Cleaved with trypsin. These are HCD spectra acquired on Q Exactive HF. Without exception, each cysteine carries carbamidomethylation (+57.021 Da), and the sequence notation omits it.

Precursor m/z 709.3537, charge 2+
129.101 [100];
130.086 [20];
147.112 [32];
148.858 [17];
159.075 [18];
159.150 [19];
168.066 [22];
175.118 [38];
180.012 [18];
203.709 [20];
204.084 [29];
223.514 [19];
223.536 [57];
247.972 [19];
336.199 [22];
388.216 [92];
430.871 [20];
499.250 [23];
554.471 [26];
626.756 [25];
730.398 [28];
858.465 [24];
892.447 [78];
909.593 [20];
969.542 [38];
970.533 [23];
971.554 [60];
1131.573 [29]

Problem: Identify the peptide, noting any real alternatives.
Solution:
#1 TGQCLQTLQGPSK (confidence 0.99)

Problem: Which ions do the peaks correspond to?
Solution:
y1-H2O+	129.101
y4+	388.216
y9+	971.554
y1+	147.112
y10+	1131.573
y7+	730.398
y8+	858.465
y5-NH3+	499.250
y1-NH3+	130.086
b2+	159.075

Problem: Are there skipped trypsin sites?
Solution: Count: 0.

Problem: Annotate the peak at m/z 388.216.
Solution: What appears at m/z 388.216 is y4+, namely the last 4 residues (GPSK), charge 1+.